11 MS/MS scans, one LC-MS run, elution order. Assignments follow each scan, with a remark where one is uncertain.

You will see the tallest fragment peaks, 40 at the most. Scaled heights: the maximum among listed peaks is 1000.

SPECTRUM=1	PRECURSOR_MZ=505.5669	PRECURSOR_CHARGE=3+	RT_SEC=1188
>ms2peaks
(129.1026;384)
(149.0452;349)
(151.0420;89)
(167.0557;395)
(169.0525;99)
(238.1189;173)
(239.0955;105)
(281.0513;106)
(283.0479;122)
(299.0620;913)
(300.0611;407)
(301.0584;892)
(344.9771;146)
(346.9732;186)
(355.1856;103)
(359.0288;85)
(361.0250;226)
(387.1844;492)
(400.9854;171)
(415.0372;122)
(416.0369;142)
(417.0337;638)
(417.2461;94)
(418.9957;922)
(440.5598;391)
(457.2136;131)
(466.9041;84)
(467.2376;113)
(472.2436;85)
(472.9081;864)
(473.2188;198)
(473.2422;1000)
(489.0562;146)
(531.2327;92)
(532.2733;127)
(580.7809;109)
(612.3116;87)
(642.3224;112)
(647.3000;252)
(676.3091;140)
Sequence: RLS(+79.97)SSEKDDLER
Conf.: very weak
Also possible: RLSSS(+79.97)EKDDLER, very weak; RLSS(+79.97)SEKDDLER, very weak
The peaks do not settle the modification site.
Ions assigned, taking the likeliest candidate: 473.2422 precursor-H3PO4³⁺ 13C, 472.9081 precursor-H3PO4³⁺, 647.3000 y(5), 532.2733 y(4), 642.3224 b(6)-H3PO4, 417.2461 y(3), 531.2327 y(9)-NH3²⁺

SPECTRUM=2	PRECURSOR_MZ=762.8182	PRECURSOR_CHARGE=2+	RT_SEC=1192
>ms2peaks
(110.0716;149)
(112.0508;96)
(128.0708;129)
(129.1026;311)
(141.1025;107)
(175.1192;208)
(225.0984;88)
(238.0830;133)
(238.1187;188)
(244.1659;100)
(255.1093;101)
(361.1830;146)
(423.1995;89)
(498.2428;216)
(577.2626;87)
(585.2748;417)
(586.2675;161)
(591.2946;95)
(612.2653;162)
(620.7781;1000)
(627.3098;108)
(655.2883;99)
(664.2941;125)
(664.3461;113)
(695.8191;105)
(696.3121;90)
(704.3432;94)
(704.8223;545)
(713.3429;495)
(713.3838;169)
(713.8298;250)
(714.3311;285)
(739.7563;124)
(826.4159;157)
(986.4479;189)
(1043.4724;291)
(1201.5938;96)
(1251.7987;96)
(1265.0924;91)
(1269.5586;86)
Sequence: VSS(+79.97)QGC(+57.02)LQSHADR
Conf.: strong
Also possible: VS(+79.97)SQGC(+57.02)LQSHADR, very weak
The peaks do not settle the modification site.
Ions assigned, taking the likeliest candidate: 620.7781 y(11)-H3PO4²⁺, 585.2748 y(5), 1043.4724 y(9), 714.3311 b(7)-H3PO4, 713.8298 precursor-H3PO4²⁺, 498.2428 y(4), 175.1192 y(1), 986.4479 y(8), 586.2675 y(10)²⁺, 826.4159 y(7), 110.0716 Imm-H, 361.1830 y(3), 664.2941 y(12)-H3PO4²⁺, 696.3121 y(6)-NH3, 225.0984 SH internal, 577.2626 y(10)-H2O²⁺

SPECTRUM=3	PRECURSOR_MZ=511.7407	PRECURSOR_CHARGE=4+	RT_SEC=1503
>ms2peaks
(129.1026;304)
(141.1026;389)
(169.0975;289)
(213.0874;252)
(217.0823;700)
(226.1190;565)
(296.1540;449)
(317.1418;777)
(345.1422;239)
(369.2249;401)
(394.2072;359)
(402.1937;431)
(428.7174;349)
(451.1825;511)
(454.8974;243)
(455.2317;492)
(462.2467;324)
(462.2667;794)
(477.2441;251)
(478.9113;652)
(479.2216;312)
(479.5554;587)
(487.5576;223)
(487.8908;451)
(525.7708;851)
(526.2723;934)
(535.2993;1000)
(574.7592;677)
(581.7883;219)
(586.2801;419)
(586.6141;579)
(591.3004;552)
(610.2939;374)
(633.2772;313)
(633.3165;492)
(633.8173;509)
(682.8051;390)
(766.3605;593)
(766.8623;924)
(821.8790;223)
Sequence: TDAPQPDVKDEEGKEEEK
Conf.: strong
Also possible: n/a
Ions assigned: 766.8623 y(13)²⁺ 13C, 217.0823 b(2), 766.3605 y(13)²⁺, 586.6141 y(15)³⁺ 13C, 586.2801 y(15)³⁺, 682.8051 b(13)-H2O²⁺, 633.2772 b(17)³⁺, 129.1026 y(1)-H2O, 821.8790 y(14)-NH3²⁺

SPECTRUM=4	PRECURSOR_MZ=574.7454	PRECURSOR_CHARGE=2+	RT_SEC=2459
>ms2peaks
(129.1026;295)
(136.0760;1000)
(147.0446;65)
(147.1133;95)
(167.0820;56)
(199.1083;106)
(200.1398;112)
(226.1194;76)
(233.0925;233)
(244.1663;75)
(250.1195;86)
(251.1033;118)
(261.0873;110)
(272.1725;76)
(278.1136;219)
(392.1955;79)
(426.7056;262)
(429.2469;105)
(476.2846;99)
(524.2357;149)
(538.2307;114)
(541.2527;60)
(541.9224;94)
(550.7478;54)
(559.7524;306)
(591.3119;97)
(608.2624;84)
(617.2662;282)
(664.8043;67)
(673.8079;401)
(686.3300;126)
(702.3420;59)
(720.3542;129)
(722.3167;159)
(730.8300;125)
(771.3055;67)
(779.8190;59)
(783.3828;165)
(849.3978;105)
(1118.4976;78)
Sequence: TPS(+79.97)PPC(+57.02)PANK
Conf.: very strong
Also possible: n/a
Ions assigned: 129.1026 y(1)-H2O, 426.7056 y(8)-H3PO4²⁺, 783.3828 y(7), 686.3300 y(6), 199.1083 b(2), 429.2469 y(4), 147.1133 y(1), 392.1955 y(7)²⁺

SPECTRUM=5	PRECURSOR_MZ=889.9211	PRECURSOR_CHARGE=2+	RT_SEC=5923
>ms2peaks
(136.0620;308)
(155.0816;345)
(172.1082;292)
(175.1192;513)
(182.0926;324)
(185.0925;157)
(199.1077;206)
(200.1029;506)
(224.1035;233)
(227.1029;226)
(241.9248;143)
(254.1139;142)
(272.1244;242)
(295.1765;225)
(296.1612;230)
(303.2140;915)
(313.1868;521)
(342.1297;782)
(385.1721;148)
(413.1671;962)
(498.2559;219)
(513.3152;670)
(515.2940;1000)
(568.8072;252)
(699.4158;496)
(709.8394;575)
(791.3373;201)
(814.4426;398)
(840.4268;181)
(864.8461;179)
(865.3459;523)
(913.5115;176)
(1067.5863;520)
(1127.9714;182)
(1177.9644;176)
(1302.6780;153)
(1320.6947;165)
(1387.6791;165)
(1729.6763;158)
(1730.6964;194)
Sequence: TSTAPSS(+79.97)PGVDSVPLQR
Conf.: strong
Also possible: n/a
Ions assigned: 513.3152 y(4), 709.8394 y(13)²⁺, 1067.5863 y(10), 175.1192 y(1), 699.4158 y(6), 814.4426 y(7), 568.8072 y(11)-H3PO4²⁺, 272.1244 b(3)-H2O, 913.5115 y(8), 1320.6947 y(13)-H3PO4

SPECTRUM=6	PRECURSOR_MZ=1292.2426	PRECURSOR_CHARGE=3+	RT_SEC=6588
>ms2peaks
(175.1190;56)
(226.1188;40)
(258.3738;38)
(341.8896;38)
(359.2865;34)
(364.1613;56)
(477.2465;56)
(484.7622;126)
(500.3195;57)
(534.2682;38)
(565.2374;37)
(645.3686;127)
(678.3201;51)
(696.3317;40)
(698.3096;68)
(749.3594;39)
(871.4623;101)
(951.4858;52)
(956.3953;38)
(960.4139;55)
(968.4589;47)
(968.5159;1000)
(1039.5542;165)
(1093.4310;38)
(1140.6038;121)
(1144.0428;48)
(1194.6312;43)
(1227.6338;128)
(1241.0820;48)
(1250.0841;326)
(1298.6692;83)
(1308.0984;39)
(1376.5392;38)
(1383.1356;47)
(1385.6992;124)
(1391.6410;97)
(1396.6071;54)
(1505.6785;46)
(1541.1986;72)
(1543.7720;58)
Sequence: GSGSS(+79.97)PQLANNPADPDREAEEESASASTAPPEGTQLAR
Conf.: moderate
Also possible: GSGS(+79.97)SPQLANNPADPDREAEEESASASTAPPEGTQLAR, very weak; GS(+79.97)GSSPQLANNPADPDREAEEESASASTAPPEGTQLAR, very weak
The peaks do not settle the modification site.
Ions assigned, taking the likeliest candidate: 968.5159 y(9), 1250.0841 y(24)²⁺, 1039.5542 y(10), 1227.6338 y(12), 645.3686 y(6), 484.7622 y(9)²⁺, 1385.6992 y(14), 1140.6038 y(11), 871.4623 y(8), 1391.6410 y(27)²⁺, 1298.6692 y(13), 1541.1986 y(30)²⁺, 698.3096 PDREAE internal, 1543.7720 y(16), 175.1190 y(1), 951.4858 y(9)-NH3, 1241.0820 y(24)-H2O²⁺, 1144.0428 y(22)²⁺, 1383.1356 y(27)-NH3²⁺, 1505.6785 y(29)²⁺, 226.1188 PQ internal, 696.3317 b(8)-H3PO4, 1093.4310 b(11), 1376.5392 b(14)

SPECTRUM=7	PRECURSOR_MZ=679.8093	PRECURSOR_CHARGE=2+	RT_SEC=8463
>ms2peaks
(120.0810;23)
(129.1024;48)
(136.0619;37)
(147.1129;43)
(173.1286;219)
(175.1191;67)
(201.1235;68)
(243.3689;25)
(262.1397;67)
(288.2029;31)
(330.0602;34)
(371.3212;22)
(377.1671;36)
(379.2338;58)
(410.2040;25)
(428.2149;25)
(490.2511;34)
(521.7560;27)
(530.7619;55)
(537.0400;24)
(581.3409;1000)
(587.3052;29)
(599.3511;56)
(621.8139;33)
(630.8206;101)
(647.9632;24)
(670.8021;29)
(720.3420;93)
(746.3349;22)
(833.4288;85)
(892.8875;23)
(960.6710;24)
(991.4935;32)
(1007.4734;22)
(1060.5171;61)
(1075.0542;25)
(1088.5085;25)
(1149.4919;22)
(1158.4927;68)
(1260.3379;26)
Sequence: SLS(+79.97)GTLTELDDK
Conf.: very strong
Also possible: n/a
Ions assigned: 173.1286 a(2), 630.8206 precursor-H3PO4²⁺, 720.3420 y(6), 833.4288 y(7), 1158.4927 y(10), 201.1235 b(2), 262.1397 y(2), 1060.5171 y(10)-H3PO4, 530.7619 y(10)-H3PO4²⁺, 129.1024 y(1)-H2O, 147.1129 y(1), 377.1671 y(3), 490.2511 y(4), 991.4935 y(9), 670.8021 precursor-H2O²⁺, 587.3052 y(11)-H3PO4²⁺, 428.2149 b(5)-H3PO4

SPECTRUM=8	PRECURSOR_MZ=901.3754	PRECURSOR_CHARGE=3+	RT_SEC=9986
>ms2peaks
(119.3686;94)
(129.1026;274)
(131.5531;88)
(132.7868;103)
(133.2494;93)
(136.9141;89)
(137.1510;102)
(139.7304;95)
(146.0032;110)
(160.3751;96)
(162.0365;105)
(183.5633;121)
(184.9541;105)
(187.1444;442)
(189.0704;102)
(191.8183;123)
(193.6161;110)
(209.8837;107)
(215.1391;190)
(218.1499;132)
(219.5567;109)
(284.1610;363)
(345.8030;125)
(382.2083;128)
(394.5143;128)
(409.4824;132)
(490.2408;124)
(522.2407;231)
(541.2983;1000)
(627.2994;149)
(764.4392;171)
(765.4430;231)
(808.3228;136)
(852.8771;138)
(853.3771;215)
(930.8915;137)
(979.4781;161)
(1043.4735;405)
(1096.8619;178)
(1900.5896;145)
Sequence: TLS(+79.97)VAAAFNEDEDSEPEEM(+15.99)PPEAK
Conf.: weak
Also possible: TLSVAAAFNEDEDS(+79.97)EPEEM(+15.99)PPEAK, very weak
The peaks do not settle the modification site.
Ions assigned, taking the likeliest candidate: 541.2983 y(5), 187.1444 a(2), 1043.4735 y(9), 284.1610 b(3)-H3PO4, 129.1026 y(1)-H2O, 522.2407 y(9)²⁺, 215.1391 b(2), 979.4781 y(9)-CH4SO, 218.1499 y(2), 490.2408 y(9)-CH4SO²⁺

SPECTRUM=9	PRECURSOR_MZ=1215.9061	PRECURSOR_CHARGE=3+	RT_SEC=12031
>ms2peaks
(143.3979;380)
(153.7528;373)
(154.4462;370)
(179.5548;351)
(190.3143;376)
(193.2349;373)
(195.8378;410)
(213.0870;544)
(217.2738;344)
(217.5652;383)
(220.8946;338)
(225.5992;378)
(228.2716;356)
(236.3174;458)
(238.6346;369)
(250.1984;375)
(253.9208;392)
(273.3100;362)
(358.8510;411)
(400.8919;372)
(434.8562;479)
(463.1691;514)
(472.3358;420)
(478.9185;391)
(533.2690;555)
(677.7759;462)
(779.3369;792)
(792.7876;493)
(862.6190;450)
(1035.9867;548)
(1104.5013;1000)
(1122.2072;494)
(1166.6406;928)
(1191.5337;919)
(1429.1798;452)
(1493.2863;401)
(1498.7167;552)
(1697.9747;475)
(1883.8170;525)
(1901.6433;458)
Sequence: LAALKDEPQTVPDVPSFGDS(+79.97)PPLSPIDMDTQER
Conf.: weak
Also possible: LAALKDEPQTVPDVPS(+79.97)FGDSPPLSPIDMDTQER, very weak
The peaks do not settle the modification site.
Ions assigned, taking the likeliest candidate: 1104.5013 y(9), 1166.6406 b(11), 1191.5337 y(10), 779.3369 y(6), 533.2690 y(4), 1498.7167 y(13), 1035.9867 y(19)-H3PO4²⁺

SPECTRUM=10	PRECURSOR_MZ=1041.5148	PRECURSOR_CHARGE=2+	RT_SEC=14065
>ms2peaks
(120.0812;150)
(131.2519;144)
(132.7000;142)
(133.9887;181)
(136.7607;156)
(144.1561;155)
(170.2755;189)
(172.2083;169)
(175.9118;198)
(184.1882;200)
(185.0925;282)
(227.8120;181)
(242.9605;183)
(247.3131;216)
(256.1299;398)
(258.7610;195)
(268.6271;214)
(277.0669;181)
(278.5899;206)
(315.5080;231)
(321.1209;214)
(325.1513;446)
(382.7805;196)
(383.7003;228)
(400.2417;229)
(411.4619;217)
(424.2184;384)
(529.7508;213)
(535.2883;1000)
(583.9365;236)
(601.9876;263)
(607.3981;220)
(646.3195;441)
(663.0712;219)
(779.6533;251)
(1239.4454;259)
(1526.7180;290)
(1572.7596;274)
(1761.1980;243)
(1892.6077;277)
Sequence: (+42.01)-AAASVTS(+79.97)PGSLELLQPGFSK
Conf.: very weak
Also possible: (+42.01)-AAAS(+79.97)VTSPGSLELLQPGFSK, very weak; (+42.01)-AAASVTSPGS(+79.97)LELLQPGFSK, very weak; (+42.01)-AAASVT(+79.97)SPGSLELLQPGFSK, very weak
The peaks do not settle the modification site.
Ions assigned, taking the likeliest candidate: 535.2883 y(5), 325.1513 b(4)-H2O, 646.3195 y(6)-NH3, 256.1299 b(3), 424.2184 b(5)-H2O, 185.0925 b(2), 120.0812 Imm-F

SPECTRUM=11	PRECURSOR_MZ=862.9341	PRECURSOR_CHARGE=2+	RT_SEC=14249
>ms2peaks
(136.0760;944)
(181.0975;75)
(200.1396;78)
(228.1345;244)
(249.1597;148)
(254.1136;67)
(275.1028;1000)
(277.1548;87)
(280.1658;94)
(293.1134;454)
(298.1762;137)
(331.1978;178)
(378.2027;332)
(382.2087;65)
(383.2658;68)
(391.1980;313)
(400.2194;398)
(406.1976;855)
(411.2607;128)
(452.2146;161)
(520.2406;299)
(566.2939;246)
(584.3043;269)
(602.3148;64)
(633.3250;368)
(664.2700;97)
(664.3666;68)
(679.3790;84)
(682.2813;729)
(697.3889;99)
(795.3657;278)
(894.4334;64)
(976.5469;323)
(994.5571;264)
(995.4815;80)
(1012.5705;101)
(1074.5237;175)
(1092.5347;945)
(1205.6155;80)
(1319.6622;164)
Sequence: (+42.01)-SYINLPTVLPSS(+79.97)PSK
Conf.: strong
Also possible: n/a
Ions assigned: 275.1028 b(2)-H2O, 1092.5347 y(10), 136.0760 Imm-Y, 406.1976 b(3), 682.2813 y(6), 293.1134 b(2), 400.2194 y(4)-H3PO4, 633.3250 b(5), 378.2027 a(3), 391.1980 YIN internal, 520.2406 b(4), 795.3657 y(7), 584.3043 y(6)-H3PO4, 994.5571 y(10)-H3PO4, 228.1345 IN internal, 331.1978 y(3), 1074.5237 y(10)-H2O, 1319.6622 y(12), 249.1597 YI-CO internal, 298.1762 PTV internal, 411.2607 LPTV internal, 697.3889 y(7)-H3PO4, 664.2700 y(6)-H2O, 280.1658 PTV-H2O internal, 277.1548 YI internal, 1205.6155 y(11), 995.4815 y(9), 200.1396 IN-CO internal, 894.4334 y(8)

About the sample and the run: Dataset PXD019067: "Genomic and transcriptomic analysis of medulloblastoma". The biological material was derived from Mus musculus. Recorded for this sample: material: cerebellar neural progenitor cells (primary culture); extract: phosphopeptides. The protease used was trypsin. The data come from LTQ Orbitrap Elite.